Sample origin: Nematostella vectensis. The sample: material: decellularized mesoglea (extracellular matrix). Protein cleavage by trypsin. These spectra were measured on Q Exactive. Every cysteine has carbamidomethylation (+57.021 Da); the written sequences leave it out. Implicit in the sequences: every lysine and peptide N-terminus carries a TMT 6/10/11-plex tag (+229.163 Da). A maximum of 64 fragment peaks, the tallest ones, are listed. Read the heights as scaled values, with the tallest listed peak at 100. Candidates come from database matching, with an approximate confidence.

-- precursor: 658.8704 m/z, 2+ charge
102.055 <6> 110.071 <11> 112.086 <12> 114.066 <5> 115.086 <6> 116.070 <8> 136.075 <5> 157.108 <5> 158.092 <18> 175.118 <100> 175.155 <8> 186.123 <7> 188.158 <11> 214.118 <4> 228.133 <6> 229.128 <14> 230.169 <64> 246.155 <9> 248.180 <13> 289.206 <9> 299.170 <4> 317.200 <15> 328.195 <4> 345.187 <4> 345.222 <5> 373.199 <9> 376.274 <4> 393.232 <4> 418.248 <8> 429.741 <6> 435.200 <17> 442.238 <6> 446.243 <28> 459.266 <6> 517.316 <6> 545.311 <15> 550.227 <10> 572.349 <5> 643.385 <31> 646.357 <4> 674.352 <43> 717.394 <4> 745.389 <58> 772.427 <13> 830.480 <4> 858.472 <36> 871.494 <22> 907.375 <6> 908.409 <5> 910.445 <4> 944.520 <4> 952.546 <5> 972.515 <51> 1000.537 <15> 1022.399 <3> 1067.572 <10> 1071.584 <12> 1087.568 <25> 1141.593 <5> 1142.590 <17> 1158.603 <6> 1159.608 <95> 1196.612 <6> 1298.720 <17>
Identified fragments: 175.118 y1 +R | 246.155 y2 +A | 345.222 y3 +V | 459.266 y4 +N | 572.349 y5 +L | 643.385 y6 +A | 772.427 y7 +E | 871.494 y8 +V | 1000.537 y9 +E | 317.200 b1 +S | 446.243 b2 +E | 545.311 b3 +V | 674.352 b4 +E | 745.389 b5 +A | 858.472 b6 +L | 972.515 b7 +N | 1071.584 b8 +V | 157.108 y1-H2O | 158.092 y1-NH3 | 229.128 y2-NH3 | 328.195 y3-NH3 | 442.238 y4-NH3 | 289.206 a1 | 418.248 a2 | 517.316 a3 | 646.357 a4 | 717.394 a5 | 830.480 a6 | 944.520 a7 | 186.123 internal NV-CO | 214.118 internal NV | 228.133 internal LN | 299.170 internal ALN | 102.055 immonium E | 112.086 immonium R-NH3 | 230.169 whole tag
Suggested sequence: SEVEALNVAR (99%)
Chemical formula: C53[13C]4H98N15[15N]O19
Precursor mass error: -2.7 ppm
Share of listed intensity explained: 67%
Bond coverage: 9 of 9
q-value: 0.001
Protein match: Peptidase M14 domain-containing protein (NEMVEDRAFT_v1g234428, A7RT36)
Taxon: Nematostella vectensis